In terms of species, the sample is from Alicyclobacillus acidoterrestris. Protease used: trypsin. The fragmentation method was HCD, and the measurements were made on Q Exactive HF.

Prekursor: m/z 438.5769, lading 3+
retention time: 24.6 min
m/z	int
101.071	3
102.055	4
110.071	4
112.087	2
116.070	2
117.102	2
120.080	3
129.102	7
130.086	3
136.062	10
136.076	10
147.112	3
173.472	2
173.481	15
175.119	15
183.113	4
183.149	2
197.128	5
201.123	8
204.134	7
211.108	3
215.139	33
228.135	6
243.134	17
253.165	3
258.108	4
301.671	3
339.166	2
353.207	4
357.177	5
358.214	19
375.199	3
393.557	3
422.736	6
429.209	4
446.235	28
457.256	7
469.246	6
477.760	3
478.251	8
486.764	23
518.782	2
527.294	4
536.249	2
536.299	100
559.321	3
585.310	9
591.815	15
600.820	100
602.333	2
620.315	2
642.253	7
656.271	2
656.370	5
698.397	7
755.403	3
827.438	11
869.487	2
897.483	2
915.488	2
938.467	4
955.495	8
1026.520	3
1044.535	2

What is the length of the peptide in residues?
Residue count: 11.

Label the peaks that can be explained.
175.119  y1 +R
446.235  y4 +PSS
602.333  y5 +R
301.671  y5++
358.214  y6++ +I
422.736  y7++ +E
486.764  y8++ +Q
536.299  y9++ +V
600.820  y10++ +E
243.134  b2 +IE
429.209  y4-NH3
585.310  y5-NH3
698.397  y6-NH3
827.438  y7-NH3
955.495  y8-NH3
477.760  y8-H2O++
478.251  y8-NH3++
527.294  y9-H2O++
591.815  y10-H2O++
215.139  a2
228.135  internal-VQ
258.108  internal-QE
339.166  internal-EVQ-H2O
357.177  internal-EVQ
101.071  immonium Q
102.055  immonium E
112.087  immonium R-NH3

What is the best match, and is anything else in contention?
IEVQEIRPSSR
Assignment confidence: very high, 99%

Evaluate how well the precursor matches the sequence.
Referenced to the computed m/z of 438.5772, the error is -0.8 ppm.

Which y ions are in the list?
y1, y4, y5, y6, y7, y8, y9 and y10.

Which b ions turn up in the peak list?
b2.

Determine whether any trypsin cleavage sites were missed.
Missed sites: 0.